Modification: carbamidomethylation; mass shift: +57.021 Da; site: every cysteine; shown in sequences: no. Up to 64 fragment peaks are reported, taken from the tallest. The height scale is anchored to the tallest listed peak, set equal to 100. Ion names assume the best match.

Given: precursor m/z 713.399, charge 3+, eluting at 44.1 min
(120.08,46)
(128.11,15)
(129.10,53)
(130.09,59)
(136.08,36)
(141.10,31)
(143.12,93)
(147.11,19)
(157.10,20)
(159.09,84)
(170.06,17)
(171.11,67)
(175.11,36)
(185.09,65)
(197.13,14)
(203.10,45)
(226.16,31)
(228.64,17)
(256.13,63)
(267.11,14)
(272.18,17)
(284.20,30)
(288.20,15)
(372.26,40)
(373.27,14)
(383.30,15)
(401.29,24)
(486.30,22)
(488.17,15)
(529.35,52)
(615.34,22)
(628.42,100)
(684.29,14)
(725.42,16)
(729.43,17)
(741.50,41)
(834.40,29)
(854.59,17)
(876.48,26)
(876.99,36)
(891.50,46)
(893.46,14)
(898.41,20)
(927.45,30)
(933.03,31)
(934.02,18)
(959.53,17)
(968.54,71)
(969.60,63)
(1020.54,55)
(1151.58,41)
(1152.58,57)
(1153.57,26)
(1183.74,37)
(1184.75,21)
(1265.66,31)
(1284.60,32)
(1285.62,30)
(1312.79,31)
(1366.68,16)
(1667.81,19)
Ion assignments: y2 +LR (288.20); y3 +I (401.29); y4 +Q (529.35); y5 +V (628.42); y6 +L (741.50); y7 +L (854.59); y8 +D (969.60); y10 +TI (1183.74); y11 +E (1312.79); y12²⁺ +H (725.42); y15²⁺ +STN (876.48); y16²⁺ +L (933.03); y17²⁺ +A (968.54); b2 +TT (203.10); b12 (1284.60); y17-H2O²⁺ (959.53); b2-H2O (185.09); b3-H2O (256.13); b11-H2O (1151.58); a2 (175.11); b11-H2O iso1 (1152.58)
First choice: TTALSTNHETIDLLVQILR
Reliability: 99%
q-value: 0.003 | Organism: Homo sapiens | Precursor neutral mass: 2137.175 Da | Peptide ends: one end was not made by the enzyme

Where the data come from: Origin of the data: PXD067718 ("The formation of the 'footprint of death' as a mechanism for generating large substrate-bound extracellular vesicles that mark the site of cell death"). Sample organism: Homo sapiens. Sample conditions: strain: A431; treatment: BH3-mimetic cocktail (ABT-737 plus S63845); dose: 2.5 µM ABT-737, 0.5 µM S63845. The protease used was trypsin. The instrument in this experiment was Orbitrap Eclipse; ions were fragmented by HCD.